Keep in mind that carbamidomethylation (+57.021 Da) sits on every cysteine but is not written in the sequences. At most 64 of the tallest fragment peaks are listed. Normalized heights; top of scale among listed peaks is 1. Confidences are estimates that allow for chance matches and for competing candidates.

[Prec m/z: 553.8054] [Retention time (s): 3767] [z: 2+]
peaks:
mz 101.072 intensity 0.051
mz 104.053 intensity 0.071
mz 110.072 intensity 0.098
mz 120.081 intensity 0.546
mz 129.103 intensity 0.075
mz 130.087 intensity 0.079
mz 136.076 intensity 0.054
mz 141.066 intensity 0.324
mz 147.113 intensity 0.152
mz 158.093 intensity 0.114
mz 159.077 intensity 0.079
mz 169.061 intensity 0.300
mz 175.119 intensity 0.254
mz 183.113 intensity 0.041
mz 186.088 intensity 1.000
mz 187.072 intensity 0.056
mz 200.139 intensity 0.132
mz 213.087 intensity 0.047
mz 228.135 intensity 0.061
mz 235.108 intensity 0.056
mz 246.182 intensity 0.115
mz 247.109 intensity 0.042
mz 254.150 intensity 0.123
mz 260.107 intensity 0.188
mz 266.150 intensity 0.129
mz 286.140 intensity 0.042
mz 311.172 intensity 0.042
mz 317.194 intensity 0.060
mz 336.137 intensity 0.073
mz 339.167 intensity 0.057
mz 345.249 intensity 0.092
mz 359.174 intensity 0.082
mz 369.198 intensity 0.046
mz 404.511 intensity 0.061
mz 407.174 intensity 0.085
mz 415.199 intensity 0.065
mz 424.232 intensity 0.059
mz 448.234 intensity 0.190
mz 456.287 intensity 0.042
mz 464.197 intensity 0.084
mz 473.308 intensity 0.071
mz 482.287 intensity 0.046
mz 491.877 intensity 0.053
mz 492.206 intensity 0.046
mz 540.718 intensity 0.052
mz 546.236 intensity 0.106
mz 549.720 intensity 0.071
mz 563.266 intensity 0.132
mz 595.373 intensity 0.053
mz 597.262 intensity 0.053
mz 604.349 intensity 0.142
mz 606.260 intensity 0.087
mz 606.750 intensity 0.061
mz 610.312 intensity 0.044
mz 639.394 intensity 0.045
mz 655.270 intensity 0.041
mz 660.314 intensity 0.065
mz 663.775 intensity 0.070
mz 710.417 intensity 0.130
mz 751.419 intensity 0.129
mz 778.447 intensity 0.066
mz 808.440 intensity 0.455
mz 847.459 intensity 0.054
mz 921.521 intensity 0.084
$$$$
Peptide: ANIGFMQVVK
Est. probability: 0.99
Alternative assignments: none in contention
Mods: none; Elemental formula: C50H83N13O13S; Calculated monoisotopic mass: 1105.5954 Da; Error: +0.8 ppm; Intensity explained: 58%; Precursor neutral mass: 1105.596 Da
Fragment assignments:
mz,ion
101.072,Q immonium
104.053,M immonium
120.081,F immonium
129.103,y1-H2O
130.087,y1-NH3
147.113,y1
158.093,a2
169.061,b2-NH3
186.088,b2
200.139,NI-CO internal
228.135,NI internal
246.182,y2
260.107,MQ internal
336.137,GFM internal
339.167,b4-NH3
345.249,y3
359.174,MQV internal
407.174,FMQ internal
456.287,y4-NH3
464.197,GFMQ internal
473.308,y4
604.349,y5
751.419,y6
808.440,y7
921.521,y8

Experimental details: Protease used: trypsin. MS instrument: Q Exactive HF | fragmentation: HCD.